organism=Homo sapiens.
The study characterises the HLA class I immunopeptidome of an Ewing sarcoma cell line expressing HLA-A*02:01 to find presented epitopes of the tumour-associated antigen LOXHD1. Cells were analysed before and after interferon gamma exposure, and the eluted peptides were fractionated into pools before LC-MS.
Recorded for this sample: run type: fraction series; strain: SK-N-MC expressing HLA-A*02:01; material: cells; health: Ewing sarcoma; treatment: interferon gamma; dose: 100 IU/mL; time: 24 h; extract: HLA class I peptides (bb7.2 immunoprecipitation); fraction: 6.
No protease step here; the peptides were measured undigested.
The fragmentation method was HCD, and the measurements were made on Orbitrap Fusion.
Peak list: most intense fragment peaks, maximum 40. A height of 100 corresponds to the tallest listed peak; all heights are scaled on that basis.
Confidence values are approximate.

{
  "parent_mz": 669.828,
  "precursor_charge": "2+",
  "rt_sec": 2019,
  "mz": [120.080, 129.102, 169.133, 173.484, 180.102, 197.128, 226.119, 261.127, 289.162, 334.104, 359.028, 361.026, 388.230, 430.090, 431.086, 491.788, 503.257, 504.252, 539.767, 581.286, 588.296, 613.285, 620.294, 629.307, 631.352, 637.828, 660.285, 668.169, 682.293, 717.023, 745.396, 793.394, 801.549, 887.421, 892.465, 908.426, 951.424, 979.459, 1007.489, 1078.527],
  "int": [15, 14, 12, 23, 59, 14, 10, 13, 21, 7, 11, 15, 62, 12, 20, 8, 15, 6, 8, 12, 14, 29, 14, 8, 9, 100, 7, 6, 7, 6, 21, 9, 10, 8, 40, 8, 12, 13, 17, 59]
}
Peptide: LM[+15.9949]ADFNKDNRV
Certainty: very strong, 99%
Alternatives: -
Molecular formula: C56H91N17O19S
Share of listed intensity explained: 59%
Neutral mass: 1337.641 Da
Residues the ladder does not order: N9-V11
Matched peaks: 388.230 is y3 +NRV, 503.257 is y4 +D, 631.352 is y5 +K, 745.396 is y6 +N, 892.465 is y7 +F, 1007.489 is y8 +D, 504.252 is y8^2+, 1078.527 is y9 +A, 539.767 is y9^2+, 613.285 is y10^2+ +M[+15.9949], 261.127 is b2 +LM[+15.9949], 951.424 is b8, 581.286 is y10-CH4SO^2+, 197.128 is b2-CH4SO, 887.421 is b8-CH4SO, 637.828 is parent-CH4SO^2+, 334.104 is internal M[+15.9949]AD, 120.080 is imm(F)